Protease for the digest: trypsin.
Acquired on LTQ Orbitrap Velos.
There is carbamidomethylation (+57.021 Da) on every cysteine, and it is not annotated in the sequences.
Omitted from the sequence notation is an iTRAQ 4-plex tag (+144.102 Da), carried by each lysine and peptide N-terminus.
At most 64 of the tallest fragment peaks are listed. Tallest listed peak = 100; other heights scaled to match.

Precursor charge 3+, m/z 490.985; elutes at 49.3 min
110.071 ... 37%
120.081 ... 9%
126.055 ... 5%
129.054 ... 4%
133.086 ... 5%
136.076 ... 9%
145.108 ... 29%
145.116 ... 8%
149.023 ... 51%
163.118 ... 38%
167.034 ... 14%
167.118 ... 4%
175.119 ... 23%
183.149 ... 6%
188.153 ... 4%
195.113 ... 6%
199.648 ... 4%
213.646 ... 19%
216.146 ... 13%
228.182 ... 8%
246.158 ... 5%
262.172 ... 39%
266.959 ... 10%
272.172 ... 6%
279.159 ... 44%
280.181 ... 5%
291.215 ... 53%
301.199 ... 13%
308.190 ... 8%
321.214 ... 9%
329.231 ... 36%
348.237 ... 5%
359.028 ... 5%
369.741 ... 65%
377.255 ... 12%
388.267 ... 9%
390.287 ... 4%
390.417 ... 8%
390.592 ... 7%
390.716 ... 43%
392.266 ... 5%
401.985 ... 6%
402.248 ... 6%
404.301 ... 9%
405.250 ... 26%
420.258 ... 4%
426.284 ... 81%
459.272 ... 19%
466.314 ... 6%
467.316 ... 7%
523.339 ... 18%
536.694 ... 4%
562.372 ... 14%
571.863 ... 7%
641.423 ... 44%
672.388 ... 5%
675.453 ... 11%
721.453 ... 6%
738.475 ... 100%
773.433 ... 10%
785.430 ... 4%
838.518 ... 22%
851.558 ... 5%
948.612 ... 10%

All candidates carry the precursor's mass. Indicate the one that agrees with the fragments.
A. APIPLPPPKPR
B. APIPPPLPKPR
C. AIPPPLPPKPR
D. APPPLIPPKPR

Result: C, AIPPPLPPKPR.

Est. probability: 99%
Annotation:
mz,ion
145.108,tag ion
175.119,y_1
188.153,a_1
216.146,b_1
272.172,y_2
321.214,y_4++
329.231,b_2
369.741,y_5++
405.250,int. IPPP
426.284,b_3
467.316,int. PPK
523.339,b_4
571.863,y_9++
641.423,y_4
721.453,y_5-NH3
738.475,y_5
851.558,y_6
948.612,y_7